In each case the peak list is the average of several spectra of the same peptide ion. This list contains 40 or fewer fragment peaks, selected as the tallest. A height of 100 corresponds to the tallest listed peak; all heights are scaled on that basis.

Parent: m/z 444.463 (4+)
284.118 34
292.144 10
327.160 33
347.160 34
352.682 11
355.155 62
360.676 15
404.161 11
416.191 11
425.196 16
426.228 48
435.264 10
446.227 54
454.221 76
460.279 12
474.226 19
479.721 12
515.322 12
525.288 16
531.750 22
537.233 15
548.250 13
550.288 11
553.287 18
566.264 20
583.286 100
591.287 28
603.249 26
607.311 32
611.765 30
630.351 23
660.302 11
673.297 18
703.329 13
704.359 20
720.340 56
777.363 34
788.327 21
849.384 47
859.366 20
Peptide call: PEGAVVC[Carbamidomethyl]NVEHHVGDR [99%]
Modified residues: carbamidomethylation on C7; Formula: C73H115N25O25S; Theoretical neutral mass: 1773.8217 Da; Bonds covered: 10 of 15; Order not shown by the fragments: P1-G3, N8-V9, G14-R16
Labelled peaks: 583.286 [y5], 454.221 [b5], 355.155 [b4], 720.340 [y6], 446.227 [y4], 426.228 [a5], 849.384 [y7], 347.160 [y3], 284.118 [b3], 327.160 [a4], 611.765 [y10++], 603.249 [y10-NH3++], 531.750 [y9++], 566.264 [y5-NH3], 474.226 [y12+++], 553.287 [b6], 425.196 [y7++], 525.288 [a6], 360.676 [y6++], 703.329 [y6-NH3], 404.161 [internal-EHH], 416.191 [y7-H2O++], 292.144 [y5++]

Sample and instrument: Sample origin: Zea mays. The data were collected using CID fragmentation.